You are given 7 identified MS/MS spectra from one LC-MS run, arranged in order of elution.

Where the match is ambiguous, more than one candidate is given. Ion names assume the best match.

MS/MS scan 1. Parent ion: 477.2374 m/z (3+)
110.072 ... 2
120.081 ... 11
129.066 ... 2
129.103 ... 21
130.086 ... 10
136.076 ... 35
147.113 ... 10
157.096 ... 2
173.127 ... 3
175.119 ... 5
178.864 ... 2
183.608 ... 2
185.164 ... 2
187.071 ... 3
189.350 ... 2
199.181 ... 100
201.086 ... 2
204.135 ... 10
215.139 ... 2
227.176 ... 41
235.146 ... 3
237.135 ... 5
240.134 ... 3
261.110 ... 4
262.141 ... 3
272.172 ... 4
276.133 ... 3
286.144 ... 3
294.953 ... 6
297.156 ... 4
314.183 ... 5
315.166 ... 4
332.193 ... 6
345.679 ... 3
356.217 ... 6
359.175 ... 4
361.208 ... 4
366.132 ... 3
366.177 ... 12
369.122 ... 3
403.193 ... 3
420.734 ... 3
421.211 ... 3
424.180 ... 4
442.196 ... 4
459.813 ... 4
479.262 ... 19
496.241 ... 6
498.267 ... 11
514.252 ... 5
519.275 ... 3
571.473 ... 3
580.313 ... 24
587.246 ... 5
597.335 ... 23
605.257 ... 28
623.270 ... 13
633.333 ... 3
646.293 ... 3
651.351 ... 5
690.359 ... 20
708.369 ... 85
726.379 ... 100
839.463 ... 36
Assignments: immonium F (120.081), y1-H2O (129.103), y1-NH3 (130.086), immonium Y (136.076), y1 (147.113), y2 (204.135), y4++ (240.134), y3-H2O (314.183), y3-NH3 (315.166), y3 (332.193), y7-H2O++ (345.679), int. SN(+0.98)Y (366.132), b4-H2O (442.196), y4 (479.262), y5 (580.313), b5-H2O (605.257), b5 (623.270), y6-H2O (633.333), y6 (651.351), y7-H2O (690.359), y7 (708.369)
Best candidate: EKSN(+0.98)YVGATFQGK
Match confidence: 99%
Calculated monoisotopic mass: 1428.6885 Da
Bonds covered: 8 of 12
Protein: Disintegrin and metalloproteinase domain-containing protein 2 (ADAM2, Q99965)
Location: 273-285
Organism: Homo sapiens
Order taken from the database: E1-Y5

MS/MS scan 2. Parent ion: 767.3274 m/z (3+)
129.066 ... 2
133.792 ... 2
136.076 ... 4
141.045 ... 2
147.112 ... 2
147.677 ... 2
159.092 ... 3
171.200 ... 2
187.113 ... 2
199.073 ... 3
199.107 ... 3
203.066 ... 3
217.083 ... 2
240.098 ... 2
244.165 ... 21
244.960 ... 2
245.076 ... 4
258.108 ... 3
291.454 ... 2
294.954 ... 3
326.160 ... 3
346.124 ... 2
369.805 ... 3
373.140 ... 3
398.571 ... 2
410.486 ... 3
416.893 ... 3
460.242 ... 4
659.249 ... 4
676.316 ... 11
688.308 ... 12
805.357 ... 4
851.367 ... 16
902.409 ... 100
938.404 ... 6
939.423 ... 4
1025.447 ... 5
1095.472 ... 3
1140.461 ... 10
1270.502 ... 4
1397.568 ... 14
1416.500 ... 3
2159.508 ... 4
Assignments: immonium Y (136.076), y1 (147.112), immonium W (159.092), int. ES-H2O (199.073), int. SD (203.066), int. ES (217.083), int. EQ-H2O (240.098), y2 (244.165), int. ED (245.076), int. EQ (258.108), b2-NH3 (326.160), int. TED (346.124), y4 (460.242), int. PESESE (659.249), y6 (676.316), b5 (688.308), y7 (805.357), b6 (851.367), y8 (902.409), b7 (938.404), b8 (1025.447), b9 (1140.461), b11 (1397.568)
Best candidate: WRTEDYSSDEQPESESEPK via the M+1 peak
Match confidence: 90%
Calculated monoisotopic mass: 2297.9560 Da
Bonds covered: 11 of 18
Protein: Disintegrin and metalloproteinase domain-containing protein 2 (ADAM2, Q99965)
Location: 716-734
Organism: Homo sapiens
Order taken from the database: W1-D5, E10-Q11, S14-E15, S16-E17

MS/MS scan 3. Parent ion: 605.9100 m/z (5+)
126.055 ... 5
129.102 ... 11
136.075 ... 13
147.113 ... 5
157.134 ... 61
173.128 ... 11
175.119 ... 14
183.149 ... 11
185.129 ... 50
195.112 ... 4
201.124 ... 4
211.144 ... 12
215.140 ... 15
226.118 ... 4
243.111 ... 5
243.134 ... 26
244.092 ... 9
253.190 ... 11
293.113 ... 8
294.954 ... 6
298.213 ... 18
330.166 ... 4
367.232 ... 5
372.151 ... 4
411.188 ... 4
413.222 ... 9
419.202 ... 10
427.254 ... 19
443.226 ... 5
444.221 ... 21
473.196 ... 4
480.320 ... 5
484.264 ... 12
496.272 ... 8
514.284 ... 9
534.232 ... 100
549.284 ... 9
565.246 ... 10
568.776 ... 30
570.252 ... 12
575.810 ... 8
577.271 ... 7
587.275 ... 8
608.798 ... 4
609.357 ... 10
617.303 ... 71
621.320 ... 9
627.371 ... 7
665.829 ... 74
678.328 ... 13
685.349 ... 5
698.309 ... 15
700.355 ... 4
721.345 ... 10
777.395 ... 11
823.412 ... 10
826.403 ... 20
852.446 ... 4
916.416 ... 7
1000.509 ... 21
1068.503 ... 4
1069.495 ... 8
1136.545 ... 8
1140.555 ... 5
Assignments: a2 (157.134), int. SL-CO (173.128), y1 (175.119), b2 (185.129), int. PP (195.112), int. SL (201.124), int. IE-CO (215.140), int. PQ (226.118), int. IE (243.134), int. DQ (244.092), b3 (298.213), int. IES (330.166), int. AGDQ (372.151), int. PPTD (411.188), y3 (413.222), b4 (427.254), int. SLNQ (443.226), y12+++ (444.221), y4 (484.264), b5-H2O (496.272), b5 (514.284), y10++ (568.776), int. PQTAGD (570.252), b6-H2O (609.357), y11++ (617.303), y5 (621.320), b6 (627.371), y12++ (665.829), y13-NH3++ (721.345), y7 (823.412), b8-NH3 (852.446), y10 (1136.545)
Best candidate: ALIESLNQKPQTAGDQPPPTDTTHATHR via the M+1 peak
Match confidence: 90%
Calculated monoisotopic mass: 3023.5061 Da
Bonds covered: 13 of 27
Protein: DnaJ homolog subfamily B member 12 (DNAJB12, Q9NXW2)
Location: 45-72
Organism: Homo sapiens
Order taken from the database: A1-L2, N7-Q16, P19-D21, T26-H27

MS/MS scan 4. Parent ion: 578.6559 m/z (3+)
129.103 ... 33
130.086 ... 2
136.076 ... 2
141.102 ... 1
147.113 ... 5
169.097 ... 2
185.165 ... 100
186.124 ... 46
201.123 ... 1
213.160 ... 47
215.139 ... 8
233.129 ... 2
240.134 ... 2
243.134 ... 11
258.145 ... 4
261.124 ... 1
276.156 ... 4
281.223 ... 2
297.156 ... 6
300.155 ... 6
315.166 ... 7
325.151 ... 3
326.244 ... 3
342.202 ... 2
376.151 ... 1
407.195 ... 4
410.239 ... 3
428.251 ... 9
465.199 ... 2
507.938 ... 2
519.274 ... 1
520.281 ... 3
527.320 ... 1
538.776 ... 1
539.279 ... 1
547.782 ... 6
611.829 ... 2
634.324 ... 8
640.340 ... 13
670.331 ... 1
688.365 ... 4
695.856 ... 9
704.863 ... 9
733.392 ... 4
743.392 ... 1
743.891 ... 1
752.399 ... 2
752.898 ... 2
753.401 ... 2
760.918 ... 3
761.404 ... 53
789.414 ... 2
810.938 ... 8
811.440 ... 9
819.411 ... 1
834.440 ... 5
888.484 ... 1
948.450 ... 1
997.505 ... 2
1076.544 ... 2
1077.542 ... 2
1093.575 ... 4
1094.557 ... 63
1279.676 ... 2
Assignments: y1-H2O (129.103), y1-NH3 (130.086), immonium Y (136.076), y1 (147.113), a2 (185.165), int. GK (186.124), int. TV (201.123), b2 (213.160), int. IE-CO (215.139), int. PY-CO (233.129), int. IE (243.134), y2-H2O (258.145), int. PY (261.124), y2 (276.156), int. EGK-H2O (297.156), int. IEG (300.155), int. EGK (315.166), b3 (326.244), int. VIE (342.202), y3 (407.195), int. IEGK (428.251), y13+++ (507.938), y4 (520.281), y9-H2O++ (538.776), y9-H2O++ isotope (539.279), y9++ (547.782), y10++ (611.829), y5 (634.324), y11++ (640.340), int. PYTVNL (688.365), y12-H2O++ (695.856), y12++ (704.863), y6 (733.392), y13-H2O++ (752.399), y13-H2O++ isotope (752.898), y13-H2O++ 2nd isotope (753.401), y13++ (761.404), y14++ (810.938), y14++ isotope (811.440), y7 (834.440), y8 (997.505), y9-H2O (1076.544), y9-H2O isotope (1077.542), y9 (1094.557), y11 (1279.676)
Best candidate: IVIEGKPYTVNLMQ(+0.98)K
Match confidence: 99%
Calculated monoisotopic mass: 1732.9433 Da
Bonds covered: 14 of 14
Protein: Disintegrin and metalloproteinase domain-containing protein 2 (ADAM2, Q99965)
Location: 49-63
Organism: Homo sapiens
Order taken from the database: none

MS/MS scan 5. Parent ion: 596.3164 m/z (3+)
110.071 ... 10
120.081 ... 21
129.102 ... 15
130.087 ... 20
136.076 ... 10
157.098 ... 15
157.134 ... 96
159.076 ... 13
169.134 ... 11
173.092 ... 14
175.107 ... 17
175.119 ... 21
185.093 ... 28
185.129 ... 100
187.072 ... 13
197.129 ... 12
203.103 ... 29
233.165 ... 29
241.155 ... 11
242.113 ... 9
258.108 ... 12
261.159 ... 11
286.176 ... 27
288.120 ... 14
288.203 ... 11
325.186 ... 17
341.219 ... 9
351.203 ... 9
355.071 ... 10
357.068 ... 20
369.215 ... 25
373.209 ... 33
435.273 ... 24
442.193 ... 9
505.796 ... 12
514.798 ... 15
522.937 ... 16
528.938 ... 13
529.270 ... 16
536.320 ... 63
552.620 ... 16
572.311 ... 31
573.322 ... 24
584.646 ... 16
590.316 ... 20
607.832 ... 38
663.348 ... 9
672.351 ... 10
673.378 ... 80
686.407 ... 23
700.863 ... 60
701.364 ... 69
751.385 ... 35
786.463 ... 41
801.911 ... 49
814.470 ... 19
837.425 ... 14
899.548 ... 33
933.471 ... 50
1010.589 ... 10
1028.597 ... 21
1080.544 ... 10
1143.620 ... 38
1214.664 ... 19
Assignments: immonium H (110.071), immonium F (120.081), a2 (157.134), int. TG (159.076), int. AT (173.092), int. TT-CO (175.107), y1 (175.119), int. TT-H2O (185.093), b2 (185.129), int. GE (187.072), int. TT (203.103), int. FL-CO (233.165), int. GEA (258.108), int. FL (261.159), b3 (286.176), int. TGE (288.120), y2 (288.203), b4-H2O (369.215), y3 (435.273), y8-H2O++ (505.796), y8++ (514.798), y4 (536.320), y9++ (572.311), prec-H2O+++ (590.316), y10++ (607.832), y11-H2O++ (663.348), y11++ (672.351), y5 (673.378), y12++ (700.863), y12++ isotope (701.364), y13++ (751.385), y6 (786.463), y14++ (801.911), y15++ (837.425), y7 (899.548), y8 (1028.597), y9 (1143.620), y10 (1214.664)
Best candidate: IATTGEAN(+0.98)ELLHTFLR
Match confidence: 99%
Calculated monoisotopic mass: 1785.9261 Da
Bonds covered: 15 of 15
Protein: Disintegrin and metalloproteinase domain-containing protein 2 (ADAM2, Q99965)
Location: 237-252
Organism: Homo sapiens
Order taken from the database: none

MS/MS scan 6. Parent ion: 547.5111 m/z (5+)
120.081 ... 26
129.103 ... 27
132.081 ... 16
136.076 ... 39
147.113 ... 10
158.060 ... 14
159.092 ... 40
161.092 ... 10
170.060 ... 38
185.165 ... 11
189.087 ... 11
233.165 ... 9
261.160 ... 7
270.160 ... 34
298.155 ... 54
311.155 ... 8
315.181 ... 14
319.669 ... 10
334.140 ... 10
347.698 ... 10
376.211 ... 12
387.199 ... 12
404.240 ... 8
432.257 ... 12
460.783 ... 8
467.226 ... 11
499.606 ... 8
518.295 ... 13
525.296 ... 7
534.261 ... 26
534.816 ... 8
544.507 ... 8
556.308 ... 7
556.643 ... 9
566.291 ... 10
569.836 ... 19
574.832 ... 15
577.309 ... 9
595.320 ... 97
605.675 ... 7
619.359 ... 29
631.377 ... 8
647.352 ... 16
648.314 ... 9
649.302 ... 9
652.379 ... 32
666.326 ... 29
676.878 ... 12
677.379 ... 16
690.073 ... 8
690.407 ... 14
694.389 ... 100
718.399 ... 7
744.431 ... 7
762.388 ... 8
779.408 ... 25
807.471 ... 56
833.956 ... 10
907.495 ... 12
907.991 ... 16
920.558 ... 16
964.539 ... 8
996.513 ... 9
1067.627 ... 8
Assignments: immonium F (120.081), y1-H2O (129.103), immonium Y (136.076), y1 (147.113), immonium W (159.092), int. TS-CO (161.092), int. TS (189.087), int. FL-CO (233.165), int. FL (261.160), b2-NH3 (298.155), b2 (315.181), y5++ (347.698), y6++ (404.240), y3 (432.257), y7++ (460.783), b12+++ (499.606), b14+++ (556.308), b14+++ isotope (556.643), y9++ (569.836), y4-H2O (577.309), y4 (595.320), b5-H2O (648.314), b5-NH3 (649.302), y16+++ (652.379), b5 (666.326), y11++ (676.878), y11++ isotope (677.379), y17+++ (690.073), y17+++ isotope (690.407), y5 (694.389), y18+++ (744.431), b6-NH3 (762.388), b6 (779.408), y6 (807.471), b14++ (833.956), b15++ (907.495), b15++ isotope (907.991), y7 (920.558), y8 (1067.627)
Best candidate: WKTSYLVLRPHDVAFLLVYREK
Match confidence: 99%
Calculated monoisotopic mass: 2732.5166 Da
Bonds covered: 14 of 21
Protein: Disintegrin and metalloproteinase domain-containing protein 2 (ADAM2, Q99965)
Location: 253-274
Organism: Homo sapiens
Order taken from the database: W1-K2, T3-S4, V7-H11, R20-E21

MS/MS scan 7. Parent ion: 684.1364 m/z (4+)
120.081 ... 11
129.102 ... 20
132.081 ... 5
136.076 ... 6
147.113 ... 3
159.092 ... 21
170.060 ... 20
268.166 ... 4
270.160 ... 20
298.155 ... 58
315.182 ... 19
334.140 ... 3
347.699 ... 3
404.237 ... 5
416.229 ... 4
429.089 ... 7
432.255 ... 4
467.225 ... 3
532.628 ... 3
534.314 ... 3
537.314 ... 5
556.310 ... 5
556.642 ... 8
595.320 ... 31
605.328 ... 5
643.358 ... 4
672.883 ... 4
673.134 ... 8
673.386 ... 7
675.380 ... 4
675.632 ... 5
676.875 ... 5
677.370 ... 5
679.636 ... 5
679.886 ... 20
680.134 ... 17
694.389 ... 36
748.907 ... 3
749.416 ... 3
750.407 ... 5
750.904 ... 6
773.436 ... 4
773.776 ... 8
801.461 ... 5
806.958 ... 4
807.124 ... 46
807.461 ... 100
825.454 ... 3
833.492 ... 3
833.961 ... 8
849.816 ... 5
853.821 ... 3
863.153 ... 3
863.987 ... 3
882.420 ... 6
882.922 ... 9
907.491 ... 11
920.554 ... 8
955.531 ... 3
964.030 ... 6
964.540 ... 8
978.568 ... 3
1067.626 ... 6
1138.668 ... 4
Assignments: immonium F (120.081), y1-H2O (129.102), immonium Y (136.076), y1 (147.113), immonium W (159.092), b2-NH3 (298.155), b2 (315.182), y5++ (347.699), y6++ (404.237), b3 (416.229), y3 (432.255), b13+++ (532.628), y8++ (534.314), b14+++ (556.310), b14+++ isotope (556.642), y4 (595.320), b15+++ (605.328), y11++ (676.875), y5-NH3 (677.370), prec-H2O++++ (679.636), prec-NH3++++ (679.886), prec-NH3++++ isotope (680.134), y5 (694.389), b12++ (748.907), y19+++ (773.436), y19+++ isotope (773.776), y20+++ (807.124), y6 (807.461), b14-NH3++ (825.454), b14++ (833.961), y21+++ (849.816), b21+++ (863.153), b15++ (907.491), y7 (920.554), b16-NH3++ (955.531), b16++ (964.030), b16++ isotope (964.540), y8 (1067.626), y9 (1138.668)
Best candidate: WKTSYLVLRPHDVAFLLVYREK
Match confidence: 99%
Calculated monoisotopic mass: 2732.5166 Da
Bonds covered: 13 of 21
Protein: Disintegrin and metalloproteinase domain-containing protein 2 (ADAM2, Q99965)
Location: 253-274
Organism: Homo sapiens
Order taken from the database: S4-H11, R20-E21

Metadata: The sample under study is from Homo sapiens. enzyme=trypsin. Fragmentation: HCD.